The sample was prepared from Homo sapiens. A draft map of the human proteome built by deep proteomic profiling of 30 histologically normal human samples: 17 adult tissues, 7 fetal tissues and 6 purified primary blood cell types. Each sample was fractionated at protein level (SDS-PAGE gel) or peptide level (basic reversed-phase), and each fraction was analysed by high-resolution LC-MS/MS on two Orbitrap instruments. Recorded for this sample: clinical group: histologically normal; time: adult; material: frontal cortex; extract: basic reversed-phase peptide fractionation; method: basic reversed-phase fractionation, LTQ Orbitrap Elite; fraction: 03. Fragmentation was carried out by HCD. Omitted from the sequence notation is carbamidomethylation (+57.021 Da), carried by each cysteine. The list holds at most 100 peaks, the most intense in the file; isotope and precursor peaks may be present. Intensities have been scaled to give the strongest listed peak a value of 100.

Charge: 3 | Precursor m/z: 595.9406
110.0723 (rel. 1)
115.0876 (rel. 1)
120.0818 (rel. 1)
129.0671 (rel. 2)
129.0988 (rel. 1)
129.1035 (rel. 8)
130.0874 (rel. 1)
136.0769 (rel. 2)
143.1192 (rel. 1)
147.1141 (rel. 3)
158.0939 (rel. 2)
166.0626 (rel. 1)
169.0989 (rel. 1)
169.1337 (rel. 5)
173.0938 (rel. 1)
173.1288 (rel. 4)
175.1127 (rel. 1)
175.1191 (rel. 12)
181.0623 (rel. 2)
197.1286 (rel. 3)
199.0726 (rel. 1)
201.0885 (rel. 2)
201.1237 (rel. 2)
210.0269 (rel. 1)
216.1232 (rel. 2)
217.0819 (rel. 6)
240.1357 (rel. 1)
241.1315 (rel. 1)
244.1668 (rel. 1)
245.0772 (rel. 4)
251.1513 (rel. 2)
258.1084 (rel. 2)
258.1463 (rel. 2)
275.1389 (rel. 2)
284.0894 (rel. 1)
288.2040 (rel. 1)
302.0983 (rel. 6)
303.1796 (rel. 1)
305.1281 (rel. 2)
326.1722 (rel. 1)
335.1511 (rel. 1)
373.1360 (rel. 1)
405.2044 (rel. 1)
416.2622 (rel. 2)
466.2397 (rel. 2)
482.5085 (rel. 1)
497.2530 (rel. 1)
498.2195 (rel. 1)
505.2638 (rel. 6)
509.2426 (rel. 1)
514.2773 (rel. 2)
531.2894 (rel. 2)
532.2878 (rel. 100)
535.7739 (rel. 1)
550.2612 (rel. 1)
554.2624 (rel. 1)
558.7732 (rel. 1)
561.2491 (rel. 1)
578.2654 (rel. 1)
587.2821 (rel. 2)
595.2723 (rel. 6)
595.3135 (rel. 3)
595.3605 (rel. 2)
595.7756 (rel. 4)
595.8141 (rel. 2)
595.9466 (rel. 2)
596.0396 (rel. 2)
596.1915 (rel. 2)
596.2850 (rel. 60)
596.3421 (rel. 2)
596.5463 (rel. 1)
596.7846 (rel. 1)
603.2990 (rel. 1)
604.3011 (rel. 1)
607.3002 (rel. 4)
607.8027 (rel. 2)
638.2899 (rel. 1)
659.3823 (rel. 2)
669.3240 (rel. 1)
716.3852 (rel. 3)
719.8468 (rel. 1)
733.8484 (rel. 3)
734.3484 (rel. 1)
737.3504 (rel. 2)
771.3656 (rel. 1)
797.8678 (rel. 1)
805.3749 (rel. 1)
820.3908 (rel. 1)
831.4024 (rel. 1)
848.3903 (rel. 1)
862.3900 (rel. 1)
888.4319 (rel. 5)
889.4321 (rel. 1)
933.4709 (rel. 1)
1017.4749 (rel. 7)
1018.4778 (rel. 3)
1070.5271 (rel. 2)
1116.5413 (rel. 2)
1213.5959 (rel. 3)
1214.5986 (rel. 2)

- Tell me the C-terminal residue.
  Residue: arginine (R).

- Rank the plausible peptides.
  DEGAEAPVEGDIHYQR (confidence 0.99)

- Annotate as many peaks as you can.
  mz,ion
110.0723,immonium H
136.0769,immonium Y
158.0939,y1-NH3
175.1191,y1
217.0819,a2
245.0772,b2
258.1084,EGA internal
284.0894,b3-H2O
302.0983,b3
303.1796,y2
326.1722,PVE internal
373.1360,b4
466.2397,y3
498.2195,PVEGD internal
509.2426,y8(2+)
550.2612,y9-NH3(2+)
558.7732,y9(2+)
603.2990,y4
604.3011,y4+i
607.3002,y10(2+)
607.8027,y10(2+)+i
716.3852,y5
733.8484,y13-H2O(2+)
734.3484,y13-H2O(2+)+i
771.3656,y14(2+)
831.4024,y6
888.4319,y7
889.4321,y7+i
1017.4749,y8
1018.4778,y8+i
1116.5413,y9
1213.5959,y10
1214.5986,y10+i

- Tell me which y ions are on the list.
  y1, y2, y3, y4, y5, y6, y7, y8, y9, y10 and y14.

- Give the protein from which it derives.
  Vesicular inhibitory amino acid transporter (SLC32A1, Q9H598), residues 72 to 87.

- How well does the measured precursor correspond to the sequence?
  Referenced to the computed m/z of 595.9395, the error is +1.9 ppm.